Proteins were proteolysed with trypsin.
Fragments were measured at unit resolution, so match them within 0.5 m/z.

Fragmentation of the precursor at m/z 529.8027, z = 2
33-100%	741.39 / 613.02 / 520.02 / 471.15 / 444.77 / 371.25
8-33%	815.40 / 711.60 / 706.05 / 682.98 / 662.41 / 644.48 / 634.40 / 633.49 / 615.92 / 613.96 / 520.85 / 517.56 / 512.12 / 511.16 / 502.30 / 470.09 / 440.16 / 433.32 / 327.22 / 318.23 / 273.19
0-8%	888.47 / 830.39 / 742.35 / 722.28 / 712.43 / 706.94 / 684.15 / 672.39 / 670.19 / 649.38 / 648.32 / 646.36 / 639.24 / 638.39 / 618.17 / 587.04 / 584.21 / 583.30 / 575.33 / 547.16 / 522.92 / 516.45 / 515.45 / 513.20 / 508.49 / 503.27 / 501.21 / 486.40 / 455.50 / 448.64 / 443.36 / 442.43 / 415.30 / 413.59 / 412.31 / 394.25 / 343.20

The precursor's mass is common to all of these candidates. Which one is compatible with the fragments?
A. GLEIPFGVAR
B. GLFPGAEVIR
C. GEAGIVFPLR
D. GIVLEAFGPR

Answer: B, GLFPGAEVIR. Matched b and y ions stand at 5 for A, 11 for B, 1 for C and 6 for D.

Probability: 0.99
Fragment matches:
  318.23 b3
  371.25 y7++
  415.30 b4
  444.77 y8++
  516.45 y4
  644.48 y6
  672.39 b7
  741.39 y7
  742.35 y7 isotope
  888.47 y8